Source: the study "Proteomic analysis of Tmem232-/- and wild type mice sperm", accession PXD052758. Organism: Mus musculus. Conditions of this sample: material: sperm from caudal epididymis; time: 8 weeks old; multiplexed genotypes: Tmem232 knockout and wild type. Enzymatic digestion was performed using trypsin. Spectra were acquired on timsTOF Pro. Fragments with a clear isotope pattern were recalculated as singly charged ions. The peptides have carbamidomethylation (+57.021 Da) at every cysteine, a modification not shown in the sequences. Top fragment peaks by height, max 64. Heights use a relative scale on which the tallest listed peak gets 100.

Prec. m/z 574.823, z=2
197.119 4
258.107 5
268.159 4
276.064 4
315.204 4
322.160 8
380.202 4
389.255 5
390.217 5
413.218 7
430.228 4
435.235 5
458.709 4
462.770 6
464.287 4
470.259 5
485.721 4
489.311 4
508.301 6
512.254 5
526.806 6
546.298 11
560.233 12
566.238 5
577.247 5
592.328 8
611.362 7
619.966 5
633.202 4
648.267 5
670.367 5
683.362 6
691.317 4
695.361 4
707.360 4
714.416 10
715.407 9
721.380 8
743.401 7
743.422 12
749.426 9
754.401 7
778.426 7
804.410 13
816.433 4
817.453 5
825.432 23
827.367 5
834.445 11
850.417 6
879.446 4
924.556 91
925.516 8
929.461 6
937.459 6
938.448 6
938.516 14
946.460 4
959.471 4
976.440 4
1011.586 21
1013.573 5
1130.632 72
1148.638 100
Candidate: HSPLTQLGPAK (fairly high, 90%)
Modifications: none
Calculated mass: 1147.6350 Da
Share of listed intensity explained: 37%
Bonds covered: 4 of 10
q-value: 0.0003
Species: Mus musculus
Precursor neutral mass: 1147.631 Da
Peak assignments:
315.204,y3
714.416,y7
924.556,y9
1011.586,y10
435.235,b4
834.445,b8
816.433,b8-H2O
1148.638,p